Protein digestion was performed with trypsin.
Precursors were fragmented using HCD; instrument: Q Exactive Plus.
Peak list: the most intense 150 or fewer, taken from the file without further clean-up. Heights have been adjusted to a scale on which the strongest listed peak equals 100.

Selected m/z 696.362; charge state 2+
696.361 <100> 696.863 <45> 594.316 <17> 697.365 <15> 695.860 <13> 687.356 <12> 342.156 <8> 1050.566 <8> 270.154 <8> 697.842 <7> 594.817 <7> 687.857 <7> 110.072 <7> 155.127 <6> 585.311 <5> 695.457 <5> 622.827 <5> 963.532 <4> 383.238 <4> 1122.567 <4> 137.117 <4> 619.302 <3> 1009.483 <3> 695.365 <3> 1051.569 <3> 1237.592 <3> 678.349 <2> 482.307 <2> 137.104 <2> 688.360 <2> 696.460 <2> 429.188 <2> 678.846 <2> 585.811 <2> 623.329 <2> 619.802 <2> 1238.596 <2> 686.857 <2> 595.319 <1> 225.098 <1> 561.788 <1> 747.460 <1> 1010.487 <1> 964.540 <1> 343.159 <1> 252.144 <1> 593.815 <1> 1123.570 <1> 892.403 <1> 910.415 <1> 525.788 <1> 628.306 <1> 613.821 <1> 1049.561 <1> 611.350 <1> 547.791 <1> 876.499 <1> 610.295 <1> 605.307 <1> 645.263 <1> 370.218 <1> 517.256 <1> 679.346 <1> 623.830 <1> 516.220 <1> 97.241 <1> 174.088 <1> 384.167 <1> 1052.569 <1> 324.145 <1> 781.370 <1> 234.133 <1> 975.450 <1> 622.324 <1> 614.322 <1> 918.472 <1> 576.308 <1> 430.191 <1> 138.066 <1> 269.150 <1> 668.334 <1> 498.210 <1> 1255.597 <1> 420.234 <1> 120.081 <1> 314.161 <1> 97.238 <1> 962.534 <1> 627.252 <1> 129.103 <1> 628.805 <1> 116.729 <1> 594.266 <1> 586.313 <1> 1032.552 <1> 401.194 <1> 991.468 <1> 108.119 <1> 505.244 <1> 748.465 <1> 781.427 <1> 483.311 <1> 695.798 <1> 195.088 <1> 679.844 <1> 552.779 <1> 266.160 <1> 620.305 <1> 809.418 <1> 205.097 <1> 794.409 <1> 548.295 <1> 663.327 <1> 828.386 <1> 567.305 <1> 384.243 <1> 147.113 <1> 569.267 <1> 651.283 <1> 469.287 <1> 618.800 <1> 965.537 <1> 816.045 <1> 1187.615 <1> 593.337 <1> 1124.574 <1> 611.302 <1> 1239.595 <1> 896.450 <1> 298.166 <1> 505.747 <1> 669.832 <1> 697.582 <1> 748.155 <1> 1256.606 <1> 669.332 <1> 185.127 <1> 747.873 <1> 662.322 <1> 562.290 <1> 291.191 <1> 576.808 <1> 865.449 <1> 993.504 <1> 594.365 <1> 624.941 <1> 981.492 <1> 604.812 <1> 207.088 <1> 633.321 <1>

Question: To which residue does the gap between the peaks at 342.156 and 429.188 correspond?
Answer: gap=87.032; residue=serine (S); residue mass=87.032

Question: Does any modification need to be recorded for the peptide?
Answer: Yes. Modification entry: a heavy SILAC label on K7 and a heavy SILAC label on K12.

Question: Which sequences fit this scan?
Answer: FGHSSEK(+8)EVLDK(+8)
Confidence: confident, 99%

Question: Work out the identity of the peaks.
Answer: [(155.127, "y1+"), (270.154, "y2+"), (383.238, "y3+"), (482.307, "y4+"), (611.350, "y5+"), (747.460, "y6+"), (876.499, "y7+"), (963.532, "y8+"), (1050.566, "y9+"), (525.788, "y9++"), (1187.615, "y10+"), (594.316, "y10++"), (622.827, "y11++"), (205.097, "b2+"), (342.156, "b3+"), (429.188, "b4+"), (516.220, "b5+"), (645.263, "b6+"), (781.370, "b7+"), (910.415, "b8+"), (1009.483, "b9+"), (505.244, "b9++"), (1122.567, "b10+"), (561.788, "b10++"), (1237.592, "b11+"), (619.302, "b11++"), (137.117, "y1-H2O+"), (252.144, "y2-H2O+"), (593.337, "y5-H2O+"), (1032.552, "y9-H2O+"), (585.311, "y10-H2O++"), (613.821, "y11-H2O++"), (324.145, "b3-H2O+"), (498.210, "b5-H2O+"), (627.252, "b6-H2O+"), (892.403, "b8-H2O+"), (991.468, "b9-H2O+"), (552.779, "b10-H2O++"), (610.295, "b11-H2O++"), (314.161, "a3+"), (401.194, "a4+"), (981.492, "a9+"), (687.356, "p-H2O++"), (696.361, "p++"), (195.088, "internal-GH"), (207.088, "internal-HS-H2O"), (225.098, "internal-HS"), (266.160, "internal-EK(+8)"), (110.072, "imm. H"), (120.081, "imm. F"), (343.159, "b3+ isotope"), (384.243, "y3+ isotope"), (430.191, "b4+ isotope"), (483.311, "y4+ isotope"), (505.747, "b9++ isotope"), (562.290, "b10++ isotope"), (585.811, "y10-H2O++ isotope"), (586.313, "y10-H2O++ 2nd isotope"), (594.817, "y10++ isotope"), (595.319, "y10++ 2nd isotope"), (614.322, "y11-H2O++ isotope"), (619.802, "b11++ isotope"), (620.305, "b11++ 2nd isotope"), (623.329, "y11++ isotope"), (623.830, "y11++ 2nd isotope"), (687.857, "p-H2O++ isotope"), (688.360, "p-H2O++ 2nd isotope"), (696.863, "p++ isotope"), (697.365, "p++ 2nd isotope"), (748.465, "y6+ isotope"), (964.540, "y8+ isotope"), (965.537, "y8+ 2nd isotope"), (1010.487, "b9+ isotope"), (1051.569, "y9+ isotope"), (1052.569, "y9+ 2nd isotope"), (1123.570, "b10+ isotope"), (1124.574, "b10+ 2nd isotope"), (1238.596, "b11+ isotope"), (1239.595, "b11+ 2nd isotope")]